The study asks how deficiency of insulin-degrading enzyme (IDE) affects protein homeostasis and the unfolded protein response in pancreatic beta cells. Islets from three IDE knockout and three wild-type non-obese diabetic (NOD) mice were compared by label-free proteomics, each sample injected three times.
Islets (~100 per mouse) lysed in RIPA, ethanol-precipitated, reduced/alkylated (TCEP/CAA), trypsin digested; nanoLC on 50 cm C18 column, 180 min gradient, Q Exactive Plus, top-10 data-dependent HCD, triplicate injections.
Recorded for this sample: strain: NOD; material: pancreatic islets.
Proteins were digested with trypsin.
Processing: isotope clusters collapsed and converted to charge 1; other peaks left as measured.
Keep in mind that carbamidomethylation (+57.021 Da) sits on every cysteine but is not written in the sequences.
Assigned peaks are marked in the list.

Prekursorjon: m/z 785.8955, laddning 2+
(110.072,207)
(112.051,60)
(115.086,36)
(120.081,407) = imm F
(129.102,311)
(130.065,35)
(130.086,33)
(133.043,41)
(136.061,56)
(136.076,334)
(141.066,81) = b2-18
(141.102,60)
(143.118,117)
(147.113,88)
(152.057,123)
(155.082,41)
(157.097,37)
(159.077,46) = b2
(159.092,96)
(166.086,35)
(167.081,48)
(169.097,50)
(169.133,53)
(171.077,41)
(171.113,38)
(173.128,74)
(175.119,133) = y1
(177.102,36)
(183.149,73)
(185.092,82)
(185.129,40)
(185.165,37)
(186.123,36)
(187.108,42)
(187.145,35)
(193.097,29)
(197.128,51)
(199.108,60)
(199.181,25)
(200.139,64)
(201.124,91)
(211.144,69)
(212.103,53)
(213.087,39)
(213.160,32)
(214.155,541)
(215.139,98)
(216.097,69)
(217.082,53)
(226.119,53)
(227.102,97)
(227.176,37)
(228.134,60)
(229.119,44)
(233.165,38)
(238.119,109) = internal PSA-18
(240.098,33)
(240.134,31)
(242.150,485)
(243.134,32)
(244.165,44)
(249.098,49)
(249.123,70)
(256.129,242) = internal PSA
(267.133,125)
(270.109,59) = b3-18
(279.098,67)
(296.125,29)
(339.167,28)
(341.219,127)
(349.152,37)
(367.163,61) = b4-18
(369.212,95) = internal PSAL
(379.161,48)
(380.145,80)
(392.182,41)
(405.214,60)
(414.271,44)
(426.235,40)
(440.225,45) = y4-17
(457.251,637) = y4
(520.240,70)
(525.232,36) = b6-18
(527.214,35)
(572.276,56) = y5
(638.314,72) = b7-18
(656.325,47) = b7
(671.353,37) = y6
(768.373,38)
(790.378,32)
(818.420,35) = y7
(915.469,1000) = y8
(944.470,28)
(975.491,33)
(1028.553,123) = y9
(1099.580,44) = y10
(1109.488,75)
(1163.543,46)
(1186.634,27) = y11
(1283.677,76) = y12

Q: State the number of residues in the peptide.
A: Peptide length = 15 residues.

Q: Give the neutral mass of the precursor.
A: 1569.776 Da, where the mass equals 2 times (m/z − 1.00728).

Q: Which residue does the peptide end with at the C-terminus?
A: That is arginine (R).

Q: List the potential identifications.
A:
1. GTEPSALPFVDPNAR [99%]

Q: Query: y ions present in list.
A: y1, y4, y5, y6, y7, y8, y9, y10, y11 and y12.

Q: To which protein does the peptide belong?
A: Multifunctional protein CAD (Cad, B2RQC6), residues 142 to 156.